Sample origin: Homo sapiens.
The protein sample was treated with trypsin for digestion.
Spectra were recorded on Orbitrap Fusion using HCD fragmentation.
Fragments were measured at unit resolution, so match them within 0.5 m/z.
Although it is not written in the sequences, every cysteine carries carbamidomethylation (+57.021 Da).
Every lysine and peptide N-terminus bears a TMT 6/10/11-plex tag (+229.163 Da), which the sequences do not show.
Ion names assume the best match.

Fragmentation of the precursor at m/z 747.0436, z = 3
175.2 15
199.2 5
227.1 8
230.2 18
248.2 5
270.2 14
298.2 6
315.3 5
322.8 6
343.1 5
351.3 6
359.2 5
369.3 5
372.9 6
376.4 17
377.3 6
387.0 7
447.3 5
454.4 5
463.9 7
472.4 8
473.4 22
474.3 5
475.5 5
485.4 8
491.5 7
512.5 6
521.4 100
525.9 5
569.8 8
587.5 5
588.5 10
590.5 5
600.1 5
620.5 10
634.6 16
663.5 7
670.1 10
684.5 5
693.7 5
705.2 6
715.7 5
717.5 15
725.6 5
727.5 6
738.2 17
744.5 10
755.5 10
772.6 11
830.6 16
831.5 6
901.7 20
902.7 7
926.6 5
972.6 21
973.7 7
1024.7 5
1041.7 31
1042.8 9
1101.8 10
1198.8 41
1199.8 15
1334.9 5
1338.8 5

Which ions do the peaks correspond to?
- y1, 175.2
- b3^2+, 322.8
- b4^2+, 351.3
- b5^2+, 387.0
- b7^2+, 463.9
- y4, 473.4
- y4 isotope, 474.3
- b8^2+, 521.4
- b9^2+, 569.8
- y5, 588.5
- y11^2+, 600.1
- b10^2+, 634.6
- b11^2+, 670.1
- b4-NH3, 684.5
- y6, 717.5
- y14-H2O^2+, 725.6
- a5, 744.5
- b5-NH3, 755.5
- b5, 772.6
- y7, 830.6
- y7 isotope, 831.5
- y8, 901.7
- y8 isotope, 902.7
- b7, 926.6
- y9, 972.6
- y9 isotope, 973.7
- b8, 1041.7
- b8 isotope, 1042.8
- y10, 1101.8
- y11, 1198.8
- y11 isotope, 1199.8
- b11, 1338.8

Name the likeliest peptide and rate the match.
REEGAPGDPEAALEDNLAR 0.99

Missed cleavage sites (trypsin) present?
Cleavage was missed after R1, for a total of 1.

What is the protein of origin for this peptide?
Mannosyl-oligosaccharide 1,2-alpha-mannosidase IA (MAN1A1, P33908), residues 105 to 123.

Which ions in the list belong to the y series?
y1, y4, y5, y6, y7, y8, y9, y10 and y11.